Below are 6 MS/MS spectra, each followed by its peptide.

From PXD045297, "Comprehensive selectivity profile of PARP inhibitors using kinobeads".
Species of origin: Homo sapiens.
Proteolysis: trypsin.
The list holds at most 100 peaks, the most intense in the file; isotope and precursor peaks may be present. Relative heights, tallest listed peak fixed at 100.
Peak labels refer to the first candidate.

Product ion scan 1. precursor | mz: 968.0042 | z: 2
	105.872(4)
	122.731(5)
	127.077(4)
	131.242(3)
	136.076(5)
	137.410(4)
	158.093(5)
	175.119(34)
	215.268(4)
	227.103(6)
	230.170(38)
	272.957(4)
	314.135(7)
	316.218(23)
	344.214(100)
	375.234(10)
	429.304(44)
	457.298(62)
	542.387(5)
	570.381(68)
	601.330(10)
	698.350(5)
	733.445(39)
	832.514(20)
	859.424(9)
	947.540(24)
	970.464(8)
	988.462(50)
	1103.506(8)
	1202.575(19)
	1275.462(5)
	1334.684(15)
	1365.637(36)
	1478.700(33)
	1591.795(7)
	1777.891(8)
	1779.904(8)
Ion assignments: [(175.12, "y1 +R"), (375.23, "y3 +SI"), (601.33, "y5 +PE"), (859.42, "y8 +SGN"), (988.46, "y9 +E"), (1103.51, "y10 +D"), (1202.58, "y11 +V"), (1365.64, "y12 +Y"), (1478.70, "y13 +L"), (1591.80, "y14 +I"), (344.21, "b1 +(tmt)-N"), (457.30, "b2 +I"), (570.38, "b3 +L"), (733.45, "b4 +Y"), (832.51, "b5 +V"), (947.54, "b6 +D"), (1334.68, "b10"), (158.09, "y1-NH3"), (698.35, "y6-NH3"), (970.46, "y9-H2O"), (316.22, "a1"), (429.30, "a2"), (542.39, "a3"), (227.10, "internal-PE"), (314.14, "internal-PES"), (136.08, "immonium Y"), (230.17, "whole tag")]
Top candidate: (tmt)-NILYVDESGNPESIR [0.99]
PTMs: a TMT 6/10/11-plex tag on the N-terminus | Precursor error: -0.5 ppm | Backbone bonds with an ion: 10 of 14 | Neutral mass: 1933.994 Da

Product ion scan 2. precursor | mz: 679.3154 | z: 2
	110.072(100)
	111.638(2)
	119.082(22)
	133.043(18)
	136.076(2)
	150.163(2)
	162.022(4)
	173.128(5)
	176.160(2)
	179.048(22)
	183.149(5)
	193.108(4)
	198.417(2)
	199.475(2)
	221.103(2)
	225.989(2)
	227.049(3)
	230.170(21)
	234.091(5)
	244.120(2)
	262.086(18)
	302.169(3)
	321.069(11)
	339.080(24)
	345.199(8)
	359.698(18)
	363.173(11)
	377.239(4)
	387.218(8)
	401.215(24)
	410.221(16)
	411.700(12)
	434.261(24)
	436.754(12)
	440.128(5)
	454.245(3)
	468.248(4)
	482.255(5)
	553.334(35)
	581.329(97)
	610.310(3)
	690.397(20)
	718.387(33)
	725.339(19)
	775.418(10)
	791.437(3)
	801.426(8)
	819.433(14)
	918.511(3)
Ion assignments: [(179.05, "y1 +C(cam)"), (339.08, "y2 +C(cam)"), (440.13, "y3 +T"), (377.24, "b1 +(tmt)-F"), (434.26, "b2 +G"), (581.33, "b3 +F"), (718.39, "b4 +H"), (359.70, "b4++"), (819.43, "b5 +T"), (410.22, "b5++"), (918.51, "b6 +V"), (321.07, "y2-H2O"), (801.43, "b5-H2O"), (401.22, "b5-H2O++"), (553.33, "a3"), (690.40, "a4"), (791.44, "a5"), (234.09, "internal-TC(cam)-CO"), (262.09, "internal-TC(cam)"), (302.17, "internal-TVT"), (110.07, "immonium H"), (133.04, "immonium C(cam)"), (230.17, "whole tag")]
Top candidate: (tmt)-FGFHTVTC(cam)C(cam) [0.99]
PTMs: a TMT 6/10/11-plex tag on the N-terminus, carbamidomethylation on C8 and carbamidomethylation on C9 | Precursor error: +0.4 ppm | Backbone bonds with an ion: 8 of 8 | Neutral mass: 1356.616 Da

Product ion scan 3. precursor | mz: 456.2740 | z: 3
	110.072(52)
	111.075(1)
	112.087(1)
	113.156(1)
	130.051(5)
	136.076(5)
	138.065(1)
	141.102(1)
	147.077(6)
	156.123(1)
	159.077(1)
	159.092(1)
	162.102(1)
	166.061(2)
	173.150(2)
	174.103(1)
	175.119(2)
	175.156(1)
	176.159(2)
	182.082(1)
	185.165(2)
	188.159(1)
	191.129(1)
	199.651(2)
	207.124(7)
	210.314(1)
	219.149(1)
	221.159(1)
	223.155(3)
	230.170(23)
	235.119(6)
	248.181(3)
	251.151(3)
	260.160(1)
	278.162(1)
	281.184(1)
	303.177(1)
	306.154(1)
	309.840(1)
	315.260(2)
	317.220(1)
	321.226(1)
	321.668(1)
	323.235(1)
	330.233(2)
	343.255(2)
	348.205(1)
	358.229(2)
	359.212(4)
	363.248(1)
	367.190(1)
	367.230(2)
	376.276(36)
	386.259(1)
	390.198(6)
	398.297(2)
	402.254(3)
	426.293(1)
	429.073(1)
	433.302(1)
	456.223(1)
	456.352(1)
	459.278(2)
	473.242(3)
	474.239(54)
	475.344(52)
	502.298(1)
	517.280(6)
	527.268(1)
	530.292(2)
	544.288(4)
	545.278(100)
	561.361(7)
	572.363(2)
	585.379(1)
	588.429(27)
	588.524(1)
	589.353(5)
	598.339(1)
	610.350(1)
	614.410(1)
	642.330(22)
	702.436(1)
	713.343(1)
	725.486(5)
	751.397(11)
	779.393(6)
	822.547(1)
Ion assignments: [(376.28, "y1 +K(tmt)"), (475.34, "y2 +V"), (588.43, "y3 +L"), (725.49, "y4 +H"), (363.25, "y4++"), (822.55, "y5 +P"), (359.21, "b1 +(tmt)-Q(deam)"), (474.24, "b2 +D"), (545.28, "b3 +A"), (642.33, "b4 +P"), (779.39, "b5 +H"), (390.20, "b5++"), (527.27, "b3-H2O"), (517.28, "a3"), (751.40, "a5"), (207.12, "internal-PH-CO"), (223.16, "internal-HL-CO"), (235.12, "internal-PH"), (251.15, "internal-HL"), (306.15, "internal-APH"), (348.21, "internal-PHL"), (110.07, "immonium H"), (230.17, "whole tag"), (111.08, "immonium H M+1")]
Top candidate: (tmt)-Q(deam)DAPHLVK(tmt) [0.90]
PTMs: a TMT 6/10/11-plex tag on the N-terminus, deamidation on Q1 and a TMT 6/10/11-plex tag on K8 | Precursor error: -1.5 ppm | Backbone bonds with an ion: 7 of 7 | Neutral mass: 1365.800 Da

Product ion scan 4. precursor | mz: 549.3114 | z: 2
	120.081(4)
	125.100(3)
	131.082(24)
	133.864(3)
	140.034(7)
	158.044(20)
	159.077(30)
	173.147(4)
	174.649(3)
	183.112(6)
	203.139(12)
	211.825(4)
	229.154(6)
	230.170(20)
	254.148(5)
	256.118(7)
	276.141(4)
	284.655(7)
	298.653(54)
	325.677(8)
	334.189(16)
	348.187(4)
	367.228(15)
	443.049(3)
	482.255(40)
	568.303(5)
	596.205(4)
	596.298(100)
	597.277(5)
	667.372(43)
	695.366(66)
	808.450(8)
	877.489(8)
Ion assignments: [(203.14, "y2 +AL"), (367.23, "b1 +(tmt)-H"), (482.26, "b2 +D"), (596.30, "b3 +N"), (695.37, "b4 +V"), (348.19, "b4++"), (808.45, "b5 +L"), (568.30, "a3"), (667.37, "a4"), (131.08, "internal-SA-CO"), (159.08, "internal-SA"), (230.17, "whole tag")]
Top candidate: (tmt)-HDNVLSAL [0.99]
PTMs: a TMT 6/10/11-plex tag on the N-terminus | Precursor error: +0.3 ppm | Backbone bonds with an ion: 6 of 7 | Neutral mass: 1096.608 Da

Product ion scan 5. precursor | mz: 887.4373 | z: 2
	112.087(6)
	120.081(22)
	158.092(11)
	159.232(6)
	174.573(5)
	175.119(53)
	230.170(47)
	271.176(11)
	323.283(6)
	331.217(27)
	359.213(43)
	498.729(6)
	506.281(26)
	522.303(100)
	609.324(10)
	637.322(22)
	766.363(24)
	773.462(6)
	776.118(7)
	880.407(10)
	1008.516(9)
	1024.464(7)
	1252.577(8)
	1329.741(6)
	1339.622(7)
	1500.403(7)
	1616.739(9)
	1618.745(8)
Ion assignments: [(175.12, "y1 +R"), (522.30, "y4 +SFL"), (1008.52, "y9"), (359.21, "b1 +(tmt)-E"), (506.28, "b2 +F"), (637.32, "b3 +M"), (766.36, "b4 +E"), (880.41, "b5 +N"), (1024.46, "b7 +GS"), (1252.58, "b9 +LD"), (1339.62, "b10 +S"), (158.09, "y1-NH3"), (271.18, "y2-NH3"), (331.22, "a1"), (609.32, "a3"), (112.09, "immonium R-NH3"), (120.08, "immonium F"), (230.17, "whole tag")]
Top candidate: (tmt)-EFMENGSLDSFLR [0.99]
PTMs: a TMT 6/10/11-plex tag on the N-terminus | Precursor error: -0.3 ppm | Backbone bonds with an ion: 9 of 12 | Neutral mass: 1772.860 Da

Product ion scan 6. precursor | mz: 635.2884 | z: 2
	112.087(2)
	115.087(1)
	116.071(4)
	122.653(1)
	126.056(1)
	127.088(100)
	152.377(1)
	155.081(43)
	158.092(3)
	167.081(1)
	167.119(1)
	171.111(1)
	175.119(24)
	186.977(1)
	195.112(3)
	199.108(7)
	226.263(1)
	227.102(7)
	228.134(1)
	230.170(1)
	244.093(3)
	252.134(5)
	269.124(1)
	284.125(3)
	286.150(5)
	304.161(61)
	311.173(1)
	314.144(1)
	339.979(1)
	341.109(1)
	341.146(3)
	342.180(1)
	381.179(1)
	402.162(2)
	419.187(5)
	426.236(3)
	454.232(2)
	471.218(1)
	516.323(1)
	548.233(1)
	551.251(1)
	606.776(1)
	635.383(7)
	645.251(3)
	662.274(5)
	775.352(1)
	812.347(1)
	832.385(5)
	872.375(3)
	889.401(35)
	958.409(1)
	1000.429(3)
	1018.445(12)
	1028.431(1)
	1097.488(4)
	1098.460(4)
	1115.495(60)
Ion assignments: [(175.12, "y1 +R"), (304.16, "y2 +E"), (419.19, "y3 +D"), (548.23, "y4 +E"), (662.27, "y5 +N"), (775.35, "y6 +L"), (832.39, "y7 +G"), (889.40, "y8 +G"), (1018.45, "y9 +E"), (1115.50, "y10 +P"), (606.78, "y11++ +P"), (155.08, "b2 +GP"), (252.13, "b3 +P"), (381.18, "b4 +E"), (158.09, "y1-NH3"), (286.15, "y2-H2O"), (402.16, "y3-NH3"), (645.25, "y5-NH3"), (872.38, "y8-NH3"), (1000.43, "y9-H2O"), (1097.49, "y10-H2O"), (1098.46, "y10-NH3"), (167.12, "internal-PP-CO"), (171.11, "internal-GL"), (195.11, "internal-PP"), (199.11, "internal-PE-CO"), (227.10, "internal-PE"), (228.13, "internal-LN"), (244.09, "internal-NE"), (284.13, "internal-PEG"), (341.15, "internal-PEGG"), (454.23, "internal-PEGGL"), (112.09, "immonium R-NH3")]
Top candidate: GPPEGGLNEDER [0.99]
PTMs: none | Precursor error: -0.8 ppm | Backbone bonds with an ion: 11 of 11 | Neutral mass: 1268.562 Da